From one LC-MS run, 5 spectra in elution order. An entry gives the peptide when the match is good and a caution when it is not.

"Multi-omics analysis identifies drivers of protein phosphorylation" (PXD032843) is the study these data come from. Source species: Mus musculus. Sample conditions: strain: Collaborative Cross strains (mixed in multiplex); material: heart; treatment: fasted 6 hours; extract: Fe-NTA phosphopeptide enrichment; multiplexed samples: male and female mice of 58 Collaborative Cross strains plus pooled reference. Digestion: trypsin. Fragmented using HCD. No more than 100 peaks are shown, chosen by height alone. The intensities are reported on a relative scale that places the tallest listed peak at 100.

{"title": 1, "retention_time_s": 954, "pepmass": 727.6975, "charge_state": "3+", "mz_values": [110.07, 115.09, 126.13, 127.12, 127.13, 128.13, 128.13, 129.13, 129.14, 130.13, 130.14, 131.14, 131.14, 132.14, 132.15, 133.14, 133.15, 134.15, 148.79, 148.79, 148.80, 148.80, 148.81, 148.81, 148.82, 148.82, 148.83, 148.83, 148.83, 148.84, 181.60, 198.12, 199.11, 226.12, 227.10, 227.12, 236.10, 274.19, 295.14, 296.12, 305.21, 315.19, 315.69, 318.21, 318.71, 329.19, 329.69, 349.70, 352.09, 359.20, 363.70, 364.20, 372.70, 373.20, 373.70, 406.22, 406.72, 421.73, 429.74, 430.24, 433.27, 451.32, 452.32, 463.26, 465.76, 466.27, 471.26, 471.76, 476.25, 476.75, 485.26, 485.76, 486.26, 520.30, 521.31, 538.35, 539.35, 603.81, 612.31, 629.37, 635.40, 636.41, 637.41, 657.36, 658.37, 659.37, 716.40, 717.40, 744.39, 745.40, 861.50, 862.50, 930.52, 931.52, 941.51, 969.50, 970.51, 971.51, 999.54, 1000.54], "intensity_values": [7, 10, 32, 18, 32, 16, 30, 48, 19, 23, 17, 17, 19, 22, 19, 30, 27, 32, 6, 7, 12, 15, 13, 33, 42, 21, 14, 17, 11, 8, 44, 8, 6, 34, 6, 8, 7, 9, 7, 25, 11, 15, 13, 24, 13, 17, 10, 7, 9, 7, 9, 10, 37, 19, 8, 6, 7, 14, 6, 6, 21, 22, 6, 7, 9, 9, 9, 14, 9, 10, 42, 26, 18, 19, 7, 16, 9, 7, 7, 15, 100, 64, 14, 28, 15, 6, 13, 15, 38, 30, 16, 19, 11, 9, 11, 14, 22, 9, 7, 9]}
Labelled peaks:
* 110.07 = Imm-H
* 126.13 = tag reporter
* 127.12 = tag reporter
* 127.13 = tag reporter
* 128.13 = tag reporter
* 128.13 = tag reporter
* 129.13 = tag reporter
* 129.14 = tag reporter
* 130.13 = tag reporter
* 130.14 = tag reporter
* 131.14 = tag reporter
* 131.14 = tag reporter
* 132.14 = tag reporter
* 132.15 = tag reporter
* 133.14 = tag reporter
* 133.15 = tag reporter
* 134.15 = tag reporter
* 305.21 = intact tag
* 318.21 = y3²⁺
* 318.71 = y3²⁺ isotope
* 329.19 = b3²⁺
* 329.69 = b3²⁺ isotope
* 352.09 = internal PSS(ph)
* 363.70 = b4-H2O²⁺
* 372.70 = b4²⁺
* 373.20 = b4²⁺ isotope
* 373.70 = b4²⁺ 2nd isotope
* 433.27 = b1
* 451.32 = y1
* 452.32 = y1 isotope
* 465.76 = y6-H3PO4²⁺
* 466.27 = y6-H3PO4²⁺ isotope
* 476.25 = b6-H2O²⁺
* 476.75 = b6-H2O²⁺ isotope
* 485.26 = b6²⁺
* 485.76 = b6²⁺ isotope
* 486.26 = b6²⁺ 2nd isotope
* 520.30 = b2
* 521.31 = b2 isotope
* 538.35 = y2
* 539.35 = y2 isotope
* 629.37 = a3
* 635.40 = y3
* 636.41 = y3 isotope
* 637.41 = y3 2nd isotope
* 657.36 = b3
* 658.37 = b3 isotope
* 659.37 = b3 2nd isotope
* 716.40 = a4
* 744.39 = b4
* 745.40 = b4 isotope
* 861.50 = y5
* 930.52 = y6-H3PO4
* 931.52 = y6-H3PO4 isotope
* 941.51 = a6
* 969.50 = b6
Proposed sequence: (tmtpro)-QSHSPQPSS(ph)PEPSK(tmtpro) (prob. 0.95)

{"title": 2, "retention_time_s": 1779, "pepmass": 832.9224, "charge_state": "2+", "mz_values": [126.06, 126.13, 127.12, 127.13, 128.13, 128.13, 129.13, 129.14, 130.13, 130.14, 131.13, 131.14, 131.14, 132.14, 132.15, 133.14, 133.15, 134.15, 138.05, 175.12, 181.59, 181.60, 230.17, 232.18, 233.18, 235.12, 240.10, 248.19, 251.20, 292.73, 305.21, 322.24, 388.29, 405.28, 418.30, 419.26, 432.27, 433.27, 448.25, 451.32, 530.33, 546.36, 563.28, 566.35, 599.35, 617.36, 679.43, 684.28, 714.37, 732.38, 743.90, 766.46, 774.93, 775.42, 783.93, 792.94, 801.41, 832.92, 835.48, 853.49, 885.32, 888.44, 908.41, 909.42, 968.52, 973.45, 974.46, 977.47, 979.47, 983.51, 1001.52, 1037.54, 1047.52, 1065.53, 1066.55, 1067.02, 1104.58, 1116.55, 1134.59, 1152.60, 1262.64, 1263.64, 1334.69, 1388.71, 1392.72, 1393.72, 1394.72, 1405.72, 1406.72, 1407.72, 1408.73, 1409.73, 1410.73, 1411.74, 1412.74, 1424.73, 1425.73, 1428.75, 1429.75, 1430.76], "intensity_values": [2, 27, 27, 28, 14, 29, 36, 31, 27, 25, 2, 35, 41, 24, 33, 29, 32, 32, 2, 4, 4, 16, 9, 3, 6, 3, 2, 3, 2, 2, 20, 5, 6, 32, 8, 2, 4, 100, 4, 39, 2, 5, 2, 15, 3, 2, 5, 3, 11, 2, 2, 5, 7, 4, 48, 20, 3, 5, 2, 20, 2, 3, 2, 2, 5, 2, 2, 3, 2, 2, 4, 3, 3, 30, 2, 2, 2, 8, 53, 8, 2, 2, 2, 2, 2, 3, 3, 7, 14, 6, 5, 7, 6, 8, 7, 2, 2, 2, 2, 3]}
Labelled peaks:
* 126.13 = tag reporter
* 127.12 = tag reporter
* 127.13 = tag reporter
* 128.13 = tag reporter
* 128.13 = tag reporter
* 129.13 = tag reporter
* 129.14 = tag reporter
* 130.13 = tag reporter
* 130.14 = tag reporter
* 131.13 = tag reporter
* 131.14 = tag reporter
* 131.14 = tag reporter
* 132.14 = tag reporter
* 132.15 = tag reporter
* 133.14 = tag reporter
* 133.15 = tag reporter
* 134.15 = tag reporter
* 305.21 = intact tag
* 405.28 = a1
* 433.27 = b1
* 451.32 = y1
* 530.33 = b2
* 566.35 = y2
* 599.35 = b3-H3PO4
* 679.43 = y3
* 714.37 = b4-H3PO4
* 766.46 = y4
* 783.93 = parent-H3PO4²⁺
* 801.41 = b5-H3PO4
* 832.92 = parent²⁺
* 835.48 = y5-H2O
* 853.49 = y5
* 888.44 = b6-H3PO4
* 968.52 = y6
* 1001.52 = b7-H3PO4
* 1037.54 = y7-H3PO4
* 1116.55 = b8-H3PO4
* 1134.59 = y8-H3PO4
Proposed sequence: (tmtpro)-QPS(ph)DSSIDK(tmtpro) (prob. 0.85); (tmtpro)-QPSDS(ph)SIDK(tmtpro) (prob. 0.10)

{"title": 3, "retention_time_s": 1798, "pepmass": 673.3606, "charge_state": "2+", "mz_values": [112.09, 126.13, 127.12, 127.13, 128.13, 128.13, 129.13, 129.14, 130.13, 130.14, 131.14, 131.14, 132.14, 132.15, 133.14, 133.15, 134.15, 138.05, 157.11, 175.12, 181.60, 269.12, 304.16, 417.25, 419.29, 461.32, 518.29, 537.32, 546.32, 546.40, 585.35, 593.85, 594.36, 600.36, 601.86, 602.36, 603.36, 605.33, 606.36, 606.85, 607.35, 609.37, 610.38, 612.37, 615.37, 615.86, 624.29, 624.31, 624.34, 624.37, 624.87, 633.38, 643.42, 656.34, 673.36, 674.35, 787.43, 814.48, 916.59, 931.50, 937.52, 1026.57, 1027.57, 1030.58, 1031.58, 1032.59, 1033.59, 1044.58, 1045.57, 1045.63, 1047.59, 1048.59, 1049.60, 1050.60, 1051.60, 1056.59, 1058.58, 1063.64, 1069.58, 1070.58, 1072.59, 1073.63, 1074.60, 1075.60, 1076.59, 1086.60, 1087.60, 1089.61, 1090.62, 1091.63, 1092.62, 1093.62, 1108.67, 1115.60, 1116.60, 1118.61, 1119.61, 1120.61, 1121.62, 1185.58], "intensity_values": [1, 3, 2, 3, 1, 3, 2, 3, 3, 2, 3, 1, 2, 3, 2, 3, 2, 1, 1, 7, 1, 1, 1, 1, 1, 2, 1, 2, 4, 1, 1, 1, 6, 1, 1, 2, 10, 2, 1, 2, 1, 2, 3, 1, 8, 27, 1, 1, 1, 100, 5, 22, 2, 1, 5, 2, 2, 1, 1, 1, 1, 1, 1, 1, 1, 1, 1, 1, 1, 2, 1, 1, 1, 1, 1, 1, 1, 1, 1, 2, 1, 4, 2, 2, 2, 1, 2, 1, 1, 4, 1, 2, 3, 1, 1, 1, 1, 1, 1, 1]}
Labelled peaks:
* 112.09 = Imm-R-NH3
* 126.13 = tag reporter
* 127.12 = tag reporter
* 127.13 = tag reporter
* 128.13 = tag reporter
* 128.13 = tag reporter
* 129.13 = tag reporter
* 129.14 = tag reporter
* 130.13 = tag reporter
* 130.14 = tag reporter
* 131.14 = tag reporter
* 131.14 = tag reporter
* 132.14 = tag reporter
* 132.15 = tag reporter
* 133.14 = tag reporter
* 133.15 = tag reporter
* 134.15 = tag reporter
* 157.11 = y1-H2O
* 175.12 = y1
* 304.16 = y2
* 417.25 = y3
* 461.32 = b1
* 518.29 = y4
* 537.32 = b7-H3PO4²⁺
* 546.40 = a2
* 605.33 = y5
* 624.37 = parent-H3PO4²⁺
* 643.42 = b3-H3PO4
* 673.36 = parent²⁺
* 787.43 = y7-H3PO4
* 1073.63 = b7-H3PO4
Proposed sequence: (tmtpro)-RLS(ph)STLER (prob. 0.85); another sequence or form (prob. 0.15)

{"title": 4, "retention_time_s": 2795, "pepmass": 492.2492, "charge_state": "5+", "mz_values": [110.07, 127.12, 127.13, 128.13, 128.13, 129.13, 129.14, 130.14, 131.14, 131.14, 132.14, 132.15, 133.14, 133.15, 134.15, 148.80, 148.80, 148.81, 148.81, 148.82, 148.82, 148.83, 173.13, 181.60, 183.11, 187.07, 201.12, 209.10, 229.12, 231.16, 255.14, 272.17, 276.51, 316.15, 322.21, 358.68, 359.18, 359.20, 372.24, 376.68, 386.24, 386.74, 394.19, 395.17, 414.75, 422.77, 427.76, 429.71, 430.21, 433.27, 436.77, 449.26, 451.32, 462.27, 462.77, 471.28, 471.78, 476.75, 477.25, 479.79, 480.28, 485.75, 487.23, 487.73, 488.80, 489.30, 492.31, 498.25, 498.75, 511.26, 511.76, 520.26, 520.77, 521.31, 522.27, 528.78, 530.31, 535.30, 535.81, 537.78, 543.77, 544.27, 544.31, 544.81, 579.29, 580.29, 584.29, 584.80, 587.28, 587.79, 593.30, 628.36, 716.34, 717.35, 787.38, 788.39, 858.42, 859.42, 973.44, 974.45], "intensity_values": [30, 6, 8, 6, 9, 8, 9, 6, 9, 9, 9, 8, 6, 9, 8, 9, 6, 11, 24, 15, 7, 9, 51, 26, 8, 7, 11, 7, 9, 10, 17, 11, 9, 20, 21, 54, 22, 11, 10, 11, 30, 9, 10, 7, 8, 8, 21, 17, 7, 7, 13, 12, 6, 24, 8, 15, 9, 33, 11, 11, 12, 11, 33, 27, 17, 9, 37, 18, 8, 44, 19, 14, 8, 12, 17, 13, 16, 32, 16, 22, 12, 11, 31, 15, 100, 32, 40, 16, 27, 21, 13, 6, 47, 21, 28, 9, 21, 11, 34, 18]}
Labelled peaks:
* 110.07 = Imm-H
* 127.12 = tag reporter
* 127.13 = tag reporter
* 128.13 = tag reporter
* 128.13 = tag reporter
* 129.13 = tag reporter
* 129.14 = tag reporter
* 130.14 = tag reporter
* 131.14 = tag reporter
* 131.14 = tag reporter
* 132.14 = tag reporter
* 132.15 = tag reporter
* 133.14 = tag reporter
* 133.15 = tag reporter
* 134.15 = tag reporter
* 173.13 = internal SI-CO
* 183.11 = internal SI-H2O
* 187.07 = internal DA
* 201.12 = internal SI
* 209.10 = internal AH
* 229.12 = internal ID
* 231.16 = b1²⁺
* 255.14 = y2-NH3
* 272.17 = y2
* 316.15 = internal SID
* 322.21 = b3-H3PO4²⁺
* 358.68 = y6²⁺
* 359.18 = y6²⁺ isotope
* 359.20 = y3
* 386.24 = b4-H3PO4²⁺
* 386.74 = b4-H3PO4²⁺ isotope
* 394.19 = y7²⁺
* 395.17 = internal DAAH
* 429.71 = y8²⁺
* 430.21 = y8²⁺ isotope
* 436.77 = b5-H3PO4²⁺
* 476.75 = b5-H2O²⁺
* 477.25 = b5-H2O²⁺ isotope
* 480.28 = b6-H3PO4²⁺
* 485.75 = b5²⁺
* 487.23 = y9²⁺
* 487.73 = y9²⁺ isotope
* 520.26 = b6-H2O²⁺
* 520.77 = b6-H2O²⁺ isotope
* 522.27 = y4
* 543.77 = y10²⁺
* 544.27 = y10²⁺ isotope
* 544.31 = b7-H3PO4²⁺
* 544.81 = b7-H3PO4²⁺ isotope
* 579.29 = y5
* 580.29 = y5 isotope
* 584.29 = b7-H2O²⁺
* 584.80 = b7-H2O²⁺ isotope
* 587.28 = y11²⁺
* 587.79 = y11²⁺ isotope
* 593.30 = b7²⁺
* 716.34 = y6
* 717.35 = y6 isotope
* 787.38 = y7
* 788.39 = y7 isotope
* 858.42 = y8
* 859.42 = y8 isotope
* 973.44 = y9
* 974.45 = y9 isotope
Proposed sequence: (tmtpro)-RIS(ph)QTSQVSIDAAHGYSPR (prob. 0.98)

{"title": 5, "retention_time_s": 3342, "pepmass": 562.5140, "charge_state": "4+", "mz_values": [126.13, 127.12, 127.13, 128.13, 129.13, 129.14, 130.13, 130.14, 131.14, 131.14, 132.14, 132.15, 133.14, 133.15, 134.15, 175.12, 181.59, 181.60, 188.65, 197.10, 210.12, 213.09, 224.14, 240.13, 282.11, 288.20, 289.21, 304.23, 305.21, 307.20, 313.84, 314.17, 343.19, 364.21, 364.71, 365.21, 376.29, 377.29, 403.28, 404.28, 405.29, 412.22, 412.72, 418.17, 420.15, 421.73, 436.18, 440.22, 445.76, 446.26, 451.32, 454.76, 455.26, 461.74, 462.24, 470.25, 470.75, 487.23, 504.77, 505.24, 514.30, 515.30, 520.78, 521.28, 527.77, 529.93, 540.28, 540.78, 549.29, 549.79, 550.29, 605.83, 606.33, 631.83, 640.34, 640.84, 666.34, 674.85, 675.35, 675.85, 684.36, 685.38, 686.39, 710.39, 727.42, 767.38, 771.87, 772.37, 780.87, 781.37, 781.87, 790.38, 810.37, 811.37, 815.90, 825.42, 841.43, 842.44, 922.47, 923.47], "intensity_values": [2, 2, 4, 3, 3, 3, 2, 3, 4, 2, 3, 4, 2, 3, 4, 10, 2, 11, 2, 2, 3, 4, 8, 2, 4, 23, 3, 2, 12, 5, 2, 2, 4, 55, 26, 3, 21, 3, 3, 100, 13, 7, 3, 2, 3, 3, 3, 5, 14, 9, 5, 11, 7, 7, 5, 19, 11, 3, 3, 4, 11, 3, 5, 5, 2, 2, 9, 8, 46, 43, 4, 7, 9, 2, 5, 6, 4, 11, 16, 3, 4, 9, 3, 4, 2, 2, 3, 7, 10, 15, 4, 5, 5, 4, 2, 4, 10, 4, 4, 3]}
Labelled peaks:
* 126.13 = tag reporter
* 127.12 = tag reporter
* 127.13 = tag reporter
* 128.13 = tag reporter
* 129.13 = tag reporter
* 129.14 = tag reporter
* 130.13 = tag reporter
* 130.14 = tag reporter
* 131.14 = tag reporter
* 131.14 = tag reporter
* 132.14 = tag reporter
* 132.15 = tag reporter
* 133.14 = tag reporter
* 133.15 = tag reporter
* 134.15 = tag reporter
* 175.12 = y1
* 213.09 = internal PD
* 224.14 = y5³⁺
* 288.20 = y2
* 289.21 = y2 isotope
* 305.21 = intact tag
* 313.84 = y8³⁺
* 314.17 = y8³⁺ isotope
* 364.21 = y6²⁺
* 364.71 = y6²⁺ isotope
* 365.21 = y6²⁺ 2nd isotope
* 376.29 = a1
* 377.29 = a1 isotope
* 404.28 = b1
* 405.29 = b1 isotope
* 421.73 = y7²⁺
* 440.22 = internal GRPE
* 461.74 = y8-NH3²⁺
* 462.24 = y8-NH3²⁺ isotope
* 470.25 = y8²⁺
* 470.75 = y8²⁺ isotope
* 514.30 = y4
* 515.30 = y4 isotope
* 520.78 = y9²⁺
* 521.28 = y9²⁺ isotope
* 540.28 = y10-H2O²⁺
* 540.78 = y10-H2O²⁺ isotope
* 549.29 = y10²⁺
* 549.79 = y10²⁺ isotope
* 550.29 = y10²⁺ 2nd isotope
* 605.83 = y11²⁺
* 606.33 = y11²⁺ isotope
* 640.34 = a3
* 685.38 = b4-H3PO4
* 686.39 = b4-H3PO4 isotope
* 710.39 = y6-NH3
* 727.42 = y6
* 825.42 = y7-NH3
* 922.47 = y8-NH3
Proposed sequence: (tmtpro)-VPS(ph)DSS(ph)LGTPDGRPELR (prob. 0.75); (tmtpro)-VPS(ph)DS(ph)SLGTPDGRPELR (prob. 0.15); (tmtpro)-VPSDS(ph)S(ph)LGTPDGRPELR (prob. 0.05)